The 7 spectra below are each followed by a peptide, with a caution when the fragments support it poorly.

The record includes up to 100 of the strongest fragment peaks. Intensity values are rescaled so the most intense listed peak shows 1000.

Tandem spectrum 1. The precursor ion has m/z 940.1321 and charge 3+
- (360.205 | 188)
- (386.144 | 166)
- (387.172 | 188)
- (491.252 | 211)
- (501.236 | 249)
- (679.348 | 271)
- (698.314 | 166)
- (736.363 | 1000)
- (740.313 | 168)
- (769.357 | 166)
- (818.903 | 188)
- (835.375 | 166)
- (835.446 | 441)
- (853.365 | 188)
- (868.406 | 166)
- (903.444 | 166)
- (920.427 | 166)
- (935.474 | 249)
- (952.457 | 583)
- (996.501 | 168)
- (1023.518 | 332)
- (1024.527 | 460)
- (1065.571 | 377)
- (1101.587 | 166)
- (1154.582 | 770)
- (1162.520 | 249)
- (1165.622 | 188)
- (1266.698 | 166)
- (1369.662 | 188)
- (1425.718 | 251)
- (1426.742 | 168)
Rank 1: GYLM[Oxidation]SGDLVIVTQGDVMSTVGSTNTTR - weak
Assignments:
491.252,y4
679.348,y6 +ST
736.363,y7 +G
835.446,y8 +V
1023.518,y10 +ST
740.313,b7
853.365,b8 +L
952.457,b9 +V
818.903,y16-H2O^2
868.406,y17-H2O^2
835.375,b8-H2O

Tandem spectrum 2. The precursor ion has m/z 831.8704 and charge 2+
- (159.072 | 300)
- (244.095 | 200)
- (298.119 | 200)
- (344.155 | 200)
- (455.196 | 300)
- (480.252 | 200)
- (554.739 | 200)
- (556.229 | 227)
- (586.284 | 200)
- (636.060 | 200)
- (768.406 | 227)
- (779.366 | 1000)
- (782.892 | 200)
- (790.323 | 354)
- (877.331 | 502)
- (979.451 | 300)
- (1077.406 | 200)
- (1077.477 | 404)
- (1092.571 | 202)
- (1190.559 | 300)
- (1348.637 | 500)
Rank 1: DAQSALTVS[Phospho]ETTFGR - weak or DAQSALTVSET[Phospho]TFGR - very weak or DAQSALTVSETT[Phospho]FGR - very weak
The site of the modification is ambiguous.
Protein: Large ribosomal subunit protein uL4 (rplD, P60725); Position in protein: 7-21; Species: Escherichia coli
Assignments (first sequence):
480.252,y4
877.331,y7 +S[Phospho]ET
1077.477,y9 +TV
1190.559,y10 +L
1348.637,y12 +SA
586.284,b6
779.366,y7-H3PO4
1092.571,y10-H3PO4
455.196,b5-H2O
768.406,b8-H2O
782.892,parent-H3PO4^2

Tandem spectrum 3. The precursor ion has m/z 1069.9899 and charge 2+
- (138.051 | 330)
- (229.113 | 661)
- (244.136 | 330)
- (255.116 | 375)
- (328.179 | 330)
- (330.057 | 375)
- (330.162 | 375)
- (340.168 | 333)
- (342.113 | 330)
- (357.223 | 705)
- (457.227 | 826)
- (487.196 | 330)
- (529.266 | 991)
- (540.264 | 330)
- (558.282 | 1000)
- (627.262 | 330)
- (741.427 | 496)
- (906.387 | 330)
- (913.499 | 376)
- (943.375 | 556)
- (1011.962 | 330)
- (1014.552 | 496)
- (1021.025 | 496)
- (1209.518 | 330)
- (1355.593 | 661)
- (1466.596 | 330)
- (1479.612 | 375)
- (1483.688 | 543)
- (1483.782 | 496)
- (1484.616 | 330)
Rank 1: VEVETPEENTGDVIGDLS[Phospho]R - very strong
Molecular formula: C85H140N23O39P; Calculated mass: 2137.9416 Da; Protein: Elongation factor G (fusA, P0A6N0); Position in protein: 619-637; Species: Escherichia coli
Assignments:
342.113,y2 +S[Phospho]R
627.262,y5 +GDL
1355.593,y12
1484.616,y13 +E
906.387,y16^2 +ETP
457.227,b4
558.282,b5 +T
244.136,y2-H3PO4
357.223,y3-H3PO4
529.266,y5-H3PO4
741.427,y7-H3PO4
1209.518,y11-NH3
1466.596,y13-H2O
1483.688,y14-H3PO4
540.264,b5-H2O

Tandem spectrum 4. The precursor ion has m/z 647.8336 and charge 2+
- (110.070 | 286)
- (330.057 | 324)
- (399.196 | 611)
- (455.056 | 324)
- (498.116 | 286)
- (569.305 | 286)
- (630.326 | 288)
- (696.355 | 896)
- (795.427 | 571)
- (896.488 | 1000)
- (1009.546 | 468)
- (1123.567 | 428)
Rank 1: GNNLTVSADLYK - strong
Molecular formula: C56H91N15O20; Calculated mass: 1293.6565 Da; Protein: Protein YdgH (ydgH, P76177); Position in protein: 303-314; Species: Escherichia coli
Assignments:
696.355,y6
795.427,y7 +V
896.488,y8 +T
1009.546,y9 +L
399.196,b4

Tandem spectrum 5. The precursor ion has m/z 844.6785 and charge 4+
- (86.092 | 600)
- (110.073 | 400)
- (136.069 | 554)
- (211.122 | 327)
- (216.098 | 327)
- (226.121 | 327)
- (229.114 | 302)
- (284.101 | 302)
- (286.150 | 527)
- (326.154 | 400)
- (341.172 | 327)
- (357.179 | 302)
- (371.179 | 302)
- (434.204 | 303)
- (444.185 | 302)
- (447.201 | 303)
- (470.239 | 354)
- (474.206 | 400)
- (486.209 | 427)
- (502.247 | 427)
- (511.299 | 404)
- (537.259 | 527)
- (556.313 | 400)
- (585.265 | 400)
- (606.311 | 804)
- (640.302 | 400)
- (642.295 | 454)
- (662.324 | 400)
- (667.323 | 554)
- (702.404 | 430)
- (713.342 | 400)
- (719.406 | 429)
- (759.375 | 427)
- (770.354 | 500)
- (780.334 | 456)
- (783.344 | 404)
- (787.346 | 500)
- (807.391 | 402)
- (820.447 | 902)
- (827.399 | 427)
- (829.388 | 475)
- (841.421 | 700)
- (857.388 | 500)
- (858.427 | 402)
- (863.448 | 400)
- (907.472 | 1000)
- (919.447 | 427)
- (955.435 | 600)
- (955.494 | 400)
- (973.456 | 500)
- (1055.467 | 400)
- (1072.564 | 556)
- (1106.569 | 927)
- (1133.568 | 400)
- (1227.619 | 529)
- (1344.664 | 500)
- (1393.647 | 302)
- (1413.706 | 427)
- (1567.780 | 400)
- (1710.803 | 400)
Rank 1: QSSEQNLSVPVALEAASSIAESAAQSTITMQAR - strong
Molecular formula: C139H235N41O54S; Calculated mass: 3374.6624 Da; Protein: PEP-dependent dihydroxyacetone kinase, ADP-binding subunit DhaL (dhaL, P76014); Position in protein: 143-175; Species: Escherichia coli
Assignments:
606.311,y5
820.447,y7 +TI
907.472,y8 +S
1106.569,y10 +AQ
1393.647,y13 +ESA
216.098,b2 +QS
787.346,b7
973.456,b9 +SV
955.435,b9-H2O

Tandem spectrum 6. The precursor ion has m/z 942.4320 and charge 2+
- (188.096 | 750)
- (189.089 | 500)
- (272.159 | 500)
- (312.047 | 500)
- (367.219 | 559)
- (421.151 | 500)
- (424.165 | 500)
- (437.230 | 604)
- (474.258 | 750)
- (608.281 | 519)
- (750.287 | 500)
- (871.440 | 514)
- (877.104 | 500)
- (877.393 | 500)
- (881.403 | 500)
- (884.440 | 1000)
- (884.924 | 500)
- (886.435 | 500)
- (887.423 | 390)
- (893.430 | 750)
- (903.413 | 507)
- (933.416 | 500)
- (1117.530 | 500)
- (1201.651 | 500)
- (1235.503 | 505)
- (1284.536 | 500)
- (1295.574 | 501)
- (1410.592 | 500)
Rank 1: GITINTS[Phospho]HVEYDTPTR - strong
Molecular formula: C77H123N22O31P; Calculated mass: 1882.8462 Da; Protein: Elongation factor Tu (tufA, P0A6N3); Position in protein: 60-75; Species: Escherichia coli
Assignments:
474.258,y4
881.403,y7 +EYD
1117.530,y9 +HV
1284.536,y10 +S[Phospho]
272.159,b3 +GIT
1295.574,b11
1410.592,b12 +D
893.430,parent-H3PO4^2
933.416,parent-H2O^2

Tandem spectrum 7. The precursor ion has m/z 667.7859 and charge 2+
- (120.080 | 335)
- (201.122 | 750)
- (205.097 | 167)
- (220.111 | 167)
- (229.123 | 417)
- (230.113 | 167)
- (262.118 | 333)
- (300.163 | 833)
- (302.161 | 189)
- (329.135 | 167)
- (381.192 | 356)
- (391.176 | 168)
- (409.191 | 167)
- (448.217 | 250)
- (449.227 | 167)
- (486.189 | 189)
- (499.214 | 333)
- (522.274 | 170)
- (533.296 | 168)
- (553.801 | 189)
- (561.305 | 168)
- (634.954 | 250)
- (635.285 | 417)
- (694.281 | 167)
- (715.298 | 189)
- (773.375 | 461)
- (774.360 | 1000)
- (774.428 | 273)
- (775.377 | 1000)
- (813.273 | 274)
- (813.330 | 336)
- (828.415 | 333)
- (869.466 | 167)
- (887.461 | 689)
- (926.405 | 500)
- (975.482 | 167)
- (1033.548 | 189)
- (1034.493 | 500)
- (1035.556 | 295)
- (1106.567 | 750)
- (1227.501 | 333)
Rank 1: GFGFITPEDGS[Phospho]K - weak or GFGFIT[Phospho]PEDGSK - very weak
The site of the modification is ambiguous.
Protein: Cold shock-like protein CspE (cspE, P0A974); Position in protein: 16-27; Species: Escherichia coli
Assignments (first sequence):
926.405,y8
205.097,b2 +GF
262.118,b3 +G
409.191,b4 +F
522.274,b5 +I
828.415,y8-H3PO4
975.482,y9-H3PO4
391.176,b4-H2O
381.192,a4
120.080,imm. F

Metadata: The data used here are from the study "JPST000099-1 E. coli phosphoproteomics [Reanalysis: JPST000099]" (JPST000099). Sample source (organism): Escherichia coli. The peptides result from digestion with trypsin. The peptides were measured on TripleTOF 5600.